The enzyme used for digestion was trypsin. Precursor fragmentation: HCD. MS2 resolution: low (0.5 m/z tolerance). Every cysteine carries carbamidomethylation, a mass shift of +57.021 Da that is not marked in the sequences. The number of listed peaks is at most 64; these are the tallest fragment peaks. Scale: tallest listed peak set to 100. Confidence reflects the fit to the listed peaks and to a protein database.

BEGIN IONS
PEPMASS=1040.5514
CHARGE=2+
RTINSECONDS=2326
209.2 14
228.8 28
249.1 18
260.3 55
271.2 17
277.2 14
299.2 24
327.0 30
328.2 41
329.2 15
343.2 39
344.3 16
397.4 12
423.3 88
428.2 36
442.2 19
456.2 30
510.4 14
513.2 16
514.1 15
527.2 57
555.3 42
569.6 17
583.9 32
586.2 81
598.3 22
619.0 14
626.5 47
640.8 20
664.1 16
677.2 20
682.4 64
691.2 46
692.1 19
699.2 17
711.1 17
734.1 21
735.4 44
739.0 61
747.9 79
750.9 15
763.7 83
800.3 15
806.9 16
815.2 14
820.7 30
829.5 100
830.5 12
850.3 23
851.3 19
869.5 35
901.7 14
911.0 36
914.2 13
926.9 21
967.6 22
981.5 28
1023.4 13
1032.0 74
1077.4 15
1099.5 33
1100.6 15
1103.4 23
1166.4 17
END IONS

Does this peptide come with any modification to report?
No modifications to list.

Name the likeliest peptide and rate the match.
- KVDIVAHSMGGANTLYYIK | 0.99

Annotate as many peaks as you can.
260.3: y2 | 423.3: y3 | 586.2: y4 | 699.2: y5 | 800.3: y6 | 1099.5: y10 | 869.5: y16²⁺ | 926.9: y17²⁺ | 343.2: b3 | 456.2: b4 | 555.3: b5 | 626.5: b6 | 850.3: b8 | 981.5: b9 | 1166.4: b12 | 583.9: b12²⁺ | 747.9: b15²⁺ | 829.5: b16²⁺ | 911.0: b17²⁺ | 1077.4: b11-H2O | 598.3: a6 | 763.7: y14²⁺ or b7 | 1100.6: y10 13C

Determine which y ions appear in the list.
y2, y3, y4, y5, y6, y10, y16 and y17.

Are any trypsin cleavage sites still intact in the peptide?
1 (after K1).